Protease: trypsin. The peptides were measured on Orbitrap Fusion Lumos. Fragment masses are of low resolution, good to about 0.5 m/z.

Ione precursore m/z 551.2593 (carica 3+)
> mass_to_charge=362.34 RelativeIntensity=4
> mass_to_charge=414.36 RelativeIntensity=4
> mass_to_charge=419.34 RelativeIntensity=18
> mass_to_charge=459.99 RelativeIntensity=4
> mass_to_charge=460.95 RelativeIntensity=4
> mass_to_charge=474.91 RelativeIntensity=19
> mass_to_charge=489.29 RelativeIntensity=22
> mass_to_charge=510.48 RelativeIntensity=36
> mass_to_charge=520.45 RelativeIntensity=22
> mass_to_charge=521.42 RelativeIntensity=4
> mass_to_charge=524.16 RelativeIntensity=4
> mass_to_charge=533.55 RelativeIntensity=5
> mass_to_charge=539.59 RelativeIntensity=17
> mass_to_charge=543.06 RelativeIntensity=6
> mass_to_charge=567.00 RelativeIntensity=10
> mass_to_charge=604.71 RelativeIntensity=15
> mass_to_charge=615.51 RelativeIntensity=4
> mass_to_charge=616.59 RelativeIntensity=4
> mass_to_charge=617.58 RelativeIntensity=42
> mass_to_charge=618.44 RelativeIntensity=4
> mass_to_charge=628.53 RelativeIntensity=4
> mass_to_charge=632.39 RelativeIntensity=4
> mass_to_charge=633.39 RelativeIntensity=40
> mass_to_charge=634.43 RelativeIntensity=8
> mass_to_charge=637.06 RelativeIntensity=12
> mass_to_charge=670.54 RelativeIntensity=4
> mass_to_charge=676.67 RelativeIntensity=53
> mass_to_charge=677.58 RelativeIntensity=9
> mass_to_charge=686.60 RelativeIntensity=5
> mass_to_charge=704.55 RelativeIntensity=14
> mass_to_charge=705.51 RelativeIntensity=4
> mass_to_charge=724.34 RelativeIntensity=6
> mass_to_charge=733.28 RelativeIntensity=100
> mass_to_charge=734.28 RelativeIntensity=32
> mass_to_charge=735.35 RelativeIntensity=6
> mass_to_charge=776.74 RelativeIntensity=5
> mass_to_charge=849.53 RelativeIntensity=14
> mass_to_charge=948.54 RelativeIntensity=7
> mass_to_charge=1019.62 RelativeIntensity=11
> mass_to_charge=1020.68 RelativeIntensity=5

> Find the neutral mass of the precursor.
Taking the proton mass 1.00728 off the m/z and then multiplying by 3 gives 1650.756 Da.

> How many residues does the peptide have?
Its length is 15 residues.

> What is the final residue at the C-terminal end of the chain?
The residue is lysine (K).

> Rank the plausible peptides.
M(+15.99)DEWGVDVALTGSQK (99%)

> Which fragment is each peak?
y3 = 362.34 | y4 = 419.34 | y9++ = 459.99 | b8++ = 474.91 | b9++ = 510.48 | y5 = 520.45 | y5 iso1 = 521.42 | b10++ = 567.00 | y6-H2O = 615.51 | b11++ = 617.58 | y6 = 633.39 | y6 iso1 = 634.43 | b12-H2O++ = 637.06 | y7 = 704.55 | y7 iso1 = 705.51 | b7 = 849.53 | b8 = 948.54 | b9 = 1019.62 | b9 iso1 = 1020.68

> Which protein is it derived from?
alanine--glyoxylate transaminase (SELMODRAFT_228964, D8SK20), residues 187 to 201 (other genes whose proteins hold it: 1).

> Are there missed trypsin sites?
Zero.

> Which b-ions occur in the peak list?
b7, b8, b9, b10 and b11.